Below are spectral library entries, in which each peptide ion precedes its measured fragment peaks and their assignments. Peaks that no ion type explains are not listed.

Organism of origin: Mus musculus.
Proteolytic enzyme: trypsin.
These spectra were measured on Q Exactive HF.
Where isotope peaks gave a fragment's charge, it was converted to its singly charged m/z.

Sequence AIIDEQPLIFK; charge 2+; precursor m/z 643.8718
147.113 10 y1
157.134 99 a2
183.149 8 internal PL-CO
185.129 53 b2
201.123 14 internal ID-CO
211.144 11 internal PL
229.118 21 internal ID
245.077 4 internal DE
294.181 27 y2
324.228 10 internal PLI
358.160 4 internal IDE
407.265 14 y3
486.220 5 internal IDEQ
617.401 63 y5
728.433 4 y6-NH3
745.463 6 y6
874.505 28 y7
989.532 100 y8
1102.616 75 y9
Estimated confidence: confident

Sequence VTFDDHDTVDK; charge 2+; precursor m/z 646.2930
147.113 16 y1
173.128 24 a2
183.113 4 b2-H2O
201.123 18 b2
262.139 17 y2
330.180 3 b3-H2O
415.188 2 y7++
415.689 2 y7++ M+1
462.255 7 y4
537.232 5 y9-H2O++
577.283 9 y5
714.340 7 y6
829.373 13 y7
830.333 8 b7
944.395 20 y8
1073.448 3 y9-H2O
1091.463 100 y9
1192.512 75 y10
1291.576 25 precursor
Estimated confidence: confident

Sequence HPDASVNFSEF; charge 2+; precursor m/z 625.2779
166.086 41 y1
189.087 7 internal SE-CO
199.072 10 internal SE-H2O
217.082 33 internal SE
235.119 17 b2
277.118 44 y2-H2O
332.135 17 b3-H2O
508.215 21 b5
589.273 16 b6-H2O
607.285 25 b6
703.316 19 b7-H2O
721.326 100 b7
868.389 8 b8
937.415 29 b9-H2O
955.426 11 b9
1084.469 11 b10
Estimated confidence: confident